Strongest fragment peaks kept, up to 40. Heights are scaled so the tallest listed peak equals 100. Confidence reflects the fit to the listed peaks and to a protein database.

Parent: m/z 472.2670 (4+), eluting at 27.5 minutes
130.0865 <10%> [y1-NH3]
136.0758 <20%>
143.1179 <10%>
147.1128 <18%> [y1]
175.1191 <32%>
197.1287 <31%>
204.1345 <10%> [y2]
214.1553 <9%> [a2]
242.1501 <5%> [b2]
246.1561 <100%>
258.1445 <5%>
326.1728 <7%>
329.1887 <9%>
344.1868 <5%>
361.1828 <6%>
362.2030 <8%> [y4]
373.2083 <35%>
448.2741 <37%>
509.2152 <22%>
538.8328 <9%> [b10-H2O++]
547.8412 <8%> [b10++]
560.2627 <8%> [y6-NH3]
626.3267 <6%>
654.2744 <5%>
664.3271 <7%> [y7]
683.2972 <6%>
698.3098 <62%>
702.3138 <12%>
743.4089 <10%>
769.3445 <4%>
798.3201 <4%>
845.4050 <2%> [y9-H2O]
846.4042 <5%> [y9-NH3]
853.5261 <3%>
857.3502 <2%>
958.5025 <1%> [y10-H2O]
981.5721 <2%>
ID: QIIKGRDVIAQSQSGTGK
Conf.: 0.90
Could also be: none found
PTMs: none
Molecular formula: C79H140N26O27
Calculated monoisotopic mass: 1885.0381 Da
Precursor mass error: +0.4 ppm
Share of listed intensity explained: 19%
Bonds covered: 6 of 17
Measured neutral mass: 1885.039 Da
Stretches of unproven order: Q1-I2, I3-A10, S12-S14, G15-T16

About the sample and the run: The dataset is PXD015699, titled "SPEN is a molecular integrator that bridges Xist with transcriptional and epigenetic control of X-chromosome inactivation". The sample comes from Mus musculus. Sample details: material: nuclear extract; extract: GFP-trap immunoprecipitate. The proteins underwent trypsin digestion. Fragmentation: HCD; instrument: Q Exactive HF-X.